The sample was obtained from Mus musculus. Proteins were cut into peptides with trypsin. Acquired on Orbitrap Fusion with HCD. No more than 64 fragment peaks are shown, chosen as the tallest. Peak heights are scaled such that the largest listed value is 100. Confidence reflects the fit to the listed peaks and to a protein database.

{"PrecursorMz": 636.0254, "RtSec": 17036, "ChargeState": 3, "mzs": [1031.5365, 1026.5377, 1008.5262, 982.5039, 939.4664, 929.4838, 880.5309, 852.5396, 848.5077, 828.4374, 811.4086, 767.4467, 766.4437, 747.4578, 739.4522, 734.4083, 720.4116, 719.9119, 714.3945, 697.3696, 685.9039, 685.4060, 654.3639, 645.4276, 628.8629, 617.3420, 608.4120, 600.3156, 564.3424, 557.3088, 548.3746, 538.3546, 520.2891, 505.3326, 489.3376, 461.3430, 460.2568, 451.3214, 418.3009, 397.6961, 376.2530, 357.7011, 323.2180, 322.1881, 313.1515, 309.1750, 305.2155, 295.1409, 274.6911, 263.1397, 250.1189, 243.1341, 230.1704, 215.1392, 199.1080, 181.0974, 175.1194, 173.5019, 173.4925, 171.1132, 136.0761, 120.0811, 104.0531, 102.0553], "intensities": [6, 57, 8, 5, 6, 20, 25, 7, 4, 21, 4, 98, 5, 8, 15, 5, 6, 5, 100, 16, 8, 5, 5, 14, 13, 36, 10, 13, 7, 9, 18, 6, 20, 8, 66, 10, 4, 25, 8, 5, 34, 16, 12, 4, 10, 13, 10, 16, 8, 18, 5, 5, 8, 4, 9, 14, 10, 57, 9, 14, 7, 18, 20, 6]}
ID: [+304.2071]-AIFMIPTNPPPTFR, secure
Modifications: a TMTpro tag on the N-terminus; Formula: C84[13C]7H141N19[15N]2O21S; Calculated mass: 1905.0507 Da; Precursor error: +1.9 ppm; Intensity explained: 69%; Bonds covered: 11 of 13; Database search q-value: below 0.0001; Measured neutral mass: 1905.054 Da; Order taken from the database: F3-M4, P11-T12
Annotation: 104.05: imm M, 120.08: imm F, 171.11: int. PT-CO, 175.12: y1, 181.10: int. PT-H2O, 199.11: int. PT, 295.14: int. PTN-H2O, 305.22: intact tag, 309.18: y5++, 313.15: int. PTN, 322.19: y2, 357.70: y6++, 376.25: b1, 461.34: a2, 489.34: b2, 520.29: y4, 600.32: y5-NH3, 608.41: a3, 617.34: y5, 697.37: y6-NH3, 714.39: y6, 739.45: a4, 767.45: b4, 811.41: y7-NH3, 828.44: y7, 852.54: a5, 880.53: b5, 929.48: y8, 1008.53: y9-H2O, 1026.54: y9